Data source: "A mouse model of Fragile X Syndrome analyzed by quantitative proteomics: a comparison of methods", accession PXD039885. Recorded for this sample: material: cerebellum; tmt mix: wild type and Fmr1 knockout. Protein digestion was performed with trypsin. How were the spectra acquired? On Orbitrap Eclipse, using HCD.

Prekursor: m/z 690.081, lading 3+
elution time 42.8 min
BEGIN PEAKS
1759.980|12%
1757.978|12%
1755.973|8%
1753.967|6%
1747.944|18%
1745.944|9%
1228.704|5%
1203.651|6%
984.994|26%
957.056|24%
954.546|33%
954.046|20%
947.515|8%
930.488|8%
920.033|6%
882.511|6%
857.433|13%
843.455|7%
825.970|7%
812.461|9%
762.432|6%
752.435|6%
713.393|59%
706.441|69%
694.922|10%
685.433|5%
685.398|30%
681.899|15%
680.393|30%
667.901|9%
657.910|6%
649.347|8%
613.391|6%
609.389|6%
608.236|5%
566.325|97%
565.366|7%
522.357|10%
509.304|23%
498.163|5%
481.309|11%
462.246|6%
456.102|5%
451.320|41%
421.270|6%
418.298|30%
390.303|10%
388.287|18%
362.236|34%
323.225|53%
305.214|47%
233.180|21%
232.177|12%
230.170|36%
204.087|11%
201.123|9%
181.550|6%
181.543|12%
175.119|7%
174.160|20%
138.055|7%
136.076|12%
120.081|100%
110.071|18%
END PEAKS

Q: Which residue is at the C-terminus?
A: The residue is lysine (K).

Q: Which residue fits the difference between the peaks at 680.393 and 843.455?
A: The residue mass of tyrosine (Y) is 163.063, which matches the gap of 163.062.

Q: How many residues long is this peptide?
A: Length: 10 residues.

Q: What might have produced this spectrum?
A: [TMTpro]-LFDYSK[TMTpro]PSAK[TMTpro], probability 99%

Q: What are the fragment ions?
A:
120.08 F immonium
136.08 Y immonium
305.21 cleaved tag
390.30 a1
418.30 b1
451.32 y1
522.36 y2
565.37 b2
609.39 y3
613.39 y6²⁺
680.39 b3
681.90 b6²⁺
694.92 y7²⁺
706.44 y4
752.44 y8²⁺
825.97 y9²⁺
843.46 b4
930.49 b5

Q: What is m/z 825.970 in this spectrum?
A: Assignment for m/z 825.970: y9²⁺, i.e. the last 9 residues (FDYSKPSAK), charge 2+.

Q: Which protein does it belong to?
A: Cleavage stimulation factor subunit 1 (Cstf1, Q99LC2), residues 199 to 208.

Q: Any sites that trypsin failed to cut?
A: It has none.

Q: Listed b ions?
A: b1, b2, b3, b4, b5 and b6.